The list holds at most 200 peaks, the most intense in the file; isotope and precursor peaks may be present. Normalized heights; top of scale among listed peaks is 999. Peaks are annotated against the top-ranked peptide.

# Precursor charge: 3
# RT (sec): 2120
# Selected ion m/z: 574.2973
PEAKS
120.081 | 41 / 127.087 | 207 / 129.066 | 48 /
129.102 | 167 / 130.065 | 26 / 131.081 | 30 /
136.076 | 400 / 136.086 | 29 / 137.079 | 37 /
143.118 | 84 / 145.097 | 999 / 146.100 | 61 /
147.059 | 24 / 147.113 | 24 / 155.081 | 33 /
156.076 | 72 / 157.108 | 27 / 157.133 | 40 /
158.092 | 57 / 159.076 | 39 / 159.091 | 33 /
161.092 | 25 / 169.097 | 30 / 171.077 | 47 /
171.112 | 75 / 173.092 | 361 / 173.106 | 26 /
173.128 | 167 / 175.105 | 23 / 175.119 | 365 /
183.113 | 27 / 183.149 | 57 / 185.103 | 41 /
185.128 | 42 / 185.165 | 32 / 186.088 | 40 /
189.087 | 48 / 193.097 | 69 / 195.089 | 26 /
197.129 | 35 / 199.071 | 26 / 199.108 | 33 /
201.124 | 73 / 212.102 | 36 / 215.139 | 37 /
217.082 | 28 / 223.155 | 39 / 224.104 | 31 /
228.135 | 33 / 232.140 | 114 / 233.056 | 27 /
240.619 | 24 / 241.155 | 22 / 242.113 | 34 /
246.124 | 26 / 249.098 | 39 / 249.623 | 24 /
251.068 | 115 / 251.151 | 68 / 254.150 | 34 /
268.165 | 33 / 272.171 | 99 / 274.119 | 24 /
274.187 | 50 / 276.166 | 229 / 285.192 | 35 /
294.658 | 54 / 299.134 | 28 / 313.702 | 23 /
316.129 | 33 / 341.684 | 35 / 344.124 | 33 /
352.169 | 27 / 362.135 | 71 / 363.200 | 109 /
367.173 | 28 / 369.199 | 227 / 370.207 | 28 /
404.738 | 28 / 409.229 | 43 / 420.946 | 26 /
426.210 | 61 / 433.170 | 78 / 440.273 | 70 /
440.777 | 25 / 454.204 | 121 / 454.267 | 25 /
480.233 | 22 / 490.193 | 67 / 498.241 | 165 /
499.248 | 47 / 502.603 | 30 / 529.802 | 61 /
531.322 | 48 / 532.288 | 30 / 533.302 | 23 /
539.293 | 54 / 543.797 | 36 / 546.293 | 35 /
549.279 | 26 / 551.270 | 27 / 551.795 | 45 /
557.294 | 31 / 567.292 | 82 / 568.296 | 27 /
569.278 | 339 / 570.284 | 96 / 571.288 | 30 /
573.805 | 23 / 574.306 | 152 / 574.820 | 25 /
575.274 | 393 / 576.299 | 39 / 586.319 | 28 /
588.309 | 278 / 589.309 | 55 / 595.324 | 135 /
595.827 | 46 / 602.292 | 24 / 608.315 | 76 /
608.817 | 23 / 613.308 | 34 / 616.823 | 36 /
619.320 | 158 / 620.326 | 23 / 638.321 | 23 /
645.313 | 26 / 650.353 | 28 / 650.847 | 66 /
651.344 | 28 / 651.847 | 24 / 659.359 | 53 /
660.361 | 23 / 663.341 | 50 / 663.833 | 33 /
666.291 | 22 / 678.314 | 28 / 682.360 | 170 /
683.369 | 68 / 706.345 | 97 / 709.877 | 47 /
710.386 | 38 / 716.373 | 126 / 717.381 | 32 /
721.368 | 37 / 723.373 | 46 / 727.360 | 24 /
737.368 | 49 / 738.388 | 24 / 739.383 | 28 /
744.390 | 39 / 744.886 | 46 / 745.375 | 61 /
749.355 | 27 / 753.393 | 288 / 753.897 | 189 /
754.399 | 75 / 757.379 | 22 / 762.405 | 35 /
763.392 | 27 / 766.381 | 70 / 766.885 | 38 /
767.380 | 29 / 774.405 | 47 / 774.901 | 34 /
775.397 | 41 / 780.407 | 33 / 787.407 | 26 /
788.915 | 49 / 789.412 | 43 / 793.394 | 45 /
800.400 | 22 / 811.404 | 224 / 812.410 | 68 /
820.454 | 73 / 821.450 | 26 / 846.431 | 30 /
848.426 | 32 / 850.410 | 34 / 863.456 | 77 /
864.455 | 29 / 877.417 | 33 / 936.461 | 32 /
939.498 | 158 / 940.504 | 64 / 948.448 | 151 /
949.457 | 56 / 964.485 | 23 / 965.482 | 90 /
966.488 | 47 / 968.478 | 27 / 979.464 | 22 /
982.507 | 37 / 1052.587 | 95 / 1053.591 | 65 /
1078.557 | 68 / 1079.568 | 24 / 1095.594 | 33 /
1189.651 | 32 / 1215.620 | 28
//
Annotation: -
Assignment: no peptide assigned
Neutral mass: 1719.870 Da

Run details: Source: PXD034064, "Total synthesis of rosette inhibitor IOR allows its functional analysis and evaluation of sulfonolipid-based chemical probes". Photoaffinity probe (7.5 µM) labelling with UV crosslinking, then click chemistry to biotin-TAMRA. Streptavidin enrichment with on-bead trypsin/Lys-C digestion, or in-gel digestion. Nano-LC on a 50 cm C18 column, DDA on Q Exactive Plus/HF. Peptides were generated by digestion with trypsin.